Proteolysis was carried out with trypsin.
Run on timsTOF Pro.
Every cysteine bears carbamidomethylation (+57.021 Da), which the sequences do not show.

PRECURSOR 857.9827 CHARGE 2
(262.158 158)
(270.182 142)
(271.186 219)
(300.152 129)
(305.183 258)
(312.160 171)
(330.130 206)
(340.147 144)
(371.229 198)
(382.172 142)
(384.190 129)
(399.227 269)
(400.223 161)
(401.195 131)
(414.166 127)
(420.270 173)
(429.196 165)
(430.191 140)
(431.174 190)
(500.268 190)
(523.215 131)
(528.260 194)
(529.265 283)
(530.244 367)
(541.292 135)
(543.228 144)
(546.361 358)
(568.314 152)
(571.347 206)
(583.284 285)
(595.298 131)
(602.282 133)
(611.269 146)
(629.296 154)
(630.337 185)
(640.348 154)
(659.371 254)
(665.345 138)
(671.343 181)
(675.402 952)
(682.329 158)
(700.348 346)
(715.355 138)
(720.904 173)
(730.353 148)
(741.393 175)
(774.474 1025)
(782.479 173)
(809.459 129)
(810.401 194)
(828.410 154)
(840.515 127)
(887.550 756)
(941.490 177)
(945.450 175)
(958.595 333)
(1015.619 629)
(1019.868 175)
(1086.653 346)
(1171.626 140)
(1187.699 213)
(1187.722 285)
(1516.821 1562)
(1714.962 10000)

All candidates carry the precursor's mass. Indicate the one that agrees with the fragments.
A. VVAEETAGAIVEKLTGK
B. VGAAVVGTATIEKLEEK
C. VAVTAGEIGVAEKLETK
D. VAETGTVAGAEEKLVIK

Option A. How many b and y ions match? 16 for A, 1 for B, 2 for C and 1 for D.

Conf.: 0.99
Labelled peaks: 305.183 = y3, 546.361 = y5, 675.402 = y6, 774.474 = y7, 887.550 = y8, 958.595 = y9, 1015.619 = y10, 1086.653 = y11, 1187.699 = y12, 1516.821 = y15, 270.182 = b3, 399.227 = b4, 528.260 = b5, 700.348 = b7, 828.410 = b9, 941.490 = b10, 682.329 = b7-H2O, 810.401 = b9-H2O, 640.348 = b13-H2O²⁺, 371.229 = a4, 500.268 = a5, 1714.962 = precursor, 330.130 = int AEE, 429.196 = int VAEE, 431.174 = int AEET